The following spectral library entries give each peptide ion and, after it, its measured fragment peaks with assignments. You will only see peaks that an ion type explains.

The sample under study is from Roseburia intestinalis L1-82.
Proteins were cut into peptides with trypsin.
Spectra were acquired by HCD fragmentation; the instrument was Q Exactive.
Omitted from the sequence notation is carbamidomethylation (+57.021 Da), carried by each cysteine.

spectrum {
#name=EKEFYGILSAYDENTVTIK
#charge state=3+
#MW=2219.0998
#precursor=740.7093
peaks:
  159.076	14 [internal SA]
  171.113	13 [internal GI]
  173.128	20 [internal LS-CO]
  183.113	30 [internal LS-H2O]
  199.180	65 [internal IL-CO]
  201.123	70 [internal LS]
  216.098	11 [internal NT]
  227.175	50 [internal IL]
  240.134	45 [b2-H2O]
  245.076	17 [internal DE]
  251.102	12 [internal YD-CO]
  254.150	25 [internal LSA-H2O]
  258.145	29 [b2]
  260.197	19 [y2]
  272.160	13 [internal LSA]
  279.097	26 [internal YD]
  361.244	76 [y3]
  371.228	20 [internal GILS]
  385.244	12 [internal ILSA]
  460.313	26 [y4]
  561.359	21 [y5]
  675.403	35 [y6]
  736.330	30 [b6-H2O]
  754.340	31 [b6]
  804.446	51 [y7]
  839.429	13 [a7]
  849.414	49 [b7-H2O]
  867.425	57 [b7]
  919.473	100 [y8]
  980.511	13 [b8]
  1082.536	86 [y9]
  1138.583	11 [b10]
  1153.574	33 [y10]
  1240.608	47 [y11]
}
Estimated confidence: secure, 99%

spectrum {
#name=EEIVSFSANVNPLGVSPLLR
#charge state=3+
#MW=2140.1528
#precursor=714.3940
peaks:
  175.119	50 [y1]
  231.097	25 [a2]
  241.082	21 [b2-H2O]
  259.092	68 [b2]
  268.165	17 [internal PLG]
  273.119	20 [internal SAN]
  334.176	18 [internal VSF]
  354.164	31 [b3-H2O]
  372.177	21 [b3]
  498.339	27 [y4]
  585.372	41 [y5]
  684.439	20 [y6]
  741.462	100 [y7]
  854.543	19 [y8]
  951.601	92 [y9]
  1065.643	36 [y10]
}
Estimated confidence: secure, 99%

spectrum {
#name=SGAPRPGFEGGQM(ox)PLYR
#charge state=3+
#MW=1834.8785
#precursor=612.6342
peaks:
  136.076	9 [Imm-Y]
  145.061	61 [b2]
  155.081	5 [internal PG]
  158.092	4 [y1-NH3]
  159.076	9 [internal EG-CO]
  169.061	5 [internal EG-H2O]
  175.119	23 [y1]
  183.149	7 [internal PL-CO]
  186.087	8 [internal GQ]
  187.071	7 [internal EG]
  211.144	5 [internal PL]
  216.098	21 [b3]
  243.109	9 [internal GGQ]
  254.161	15 [internal PR]
  274.663	11 [y4++]
  321.156	6 [y2-NH3]
  338.182	19 [y2]
  451.267	8 [y3]
  469.253	12 [b5]
  531.292	5 [y4-NH3]
  548.319	100 [y4]
  571.273	7 [b12++]
  591.301	10 [precursor-CH4SO+++]
  591.635	15 [precursor-CH4SO+++ isotope]
  623.326	6 [b7]
  631.356	17 [y5-CH4SO]
  684.346	11 [internal PRPGFE]
  695.354	24 [y5]
  742.399	11 [a8]
  770.392	18 [b8]
  778.902	31 [y14-CH4SO++]
  779.402	35 [y14-CH4SO++ isotope]
  802.389	5 [y14-NH3++]
  810.900	23 [y14++]
  816.431	9 [y7-CH4SO]
  842.932	6 [y16-CH4SO++]
  871.443	8 [a9]
  873.456	15 [y8-CH4SO]
  874.928	4 [y16++]
  899.437	15 [b9]
  937.456	10 [y8]
  956.461	7 [b10]
  1013.480	12 [b11]
  1141.537	7 [b12]
}
Estimated confidence: secure, 99%

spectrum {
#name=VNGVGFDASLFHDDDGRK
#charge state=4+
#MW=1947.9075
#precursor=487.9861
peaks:
  147.112	14 [y1]
  157.097	17 [internal GV]
  159.076	25 [internal AS]
  172.071	36 [internal NG]
  173.128	39 [internal SL-CO]
  177.102	72 [internal GF-CO]
  186.124	21 [a2]
  187.071	12 [internal DA]
  197.092	17 [b2-NH3]
  201.123	21 [internal SL]
  205.097	24 [internal GF]
  214.118	43 [b2]
  243.145	10 [a3]
  253.093	13 [internal HD]
  253.129	18 [b3-H2O]
  254.113	16 [b3-NH3]
  256.092	12 [internal DAS-H2O]
  257.140	10 [internal FH-CO]
  263.102	14 [internal FD]
  271.140	69 [b3]
  274.103	15 [internal DAS]
  285.134	31 [internal FH]
  320.124	29 [internal GFD]
  328.162	20 [internal NGVG]
  360.235	66 [y3]
  410.203	17 [b5-NH3]
  412.685	12 [y7-H2O++]
  421.691	100 [y7++]
  427.230	17 [b5]
  475.262	24 [y4]
  483.146	11 [internal HDDD]
  495.225	66 [y8++]
  551.767	23 [y9++]
  586.276	12 [y10-H2O++]
  590.289	27 [y5]
  595.283	51 [y10++]
  630.802	37 [y11++]
  671.315	10 [b7-H2O]
  679.308	11 [y12-H2O++]
  688.316	35 [y12++]
  705.315	74 [y6]
  790.359	28 [y14++]
  842.374	73 [y7]
  989.444	38 [y8]
}
Estimated confidence: secure, 99%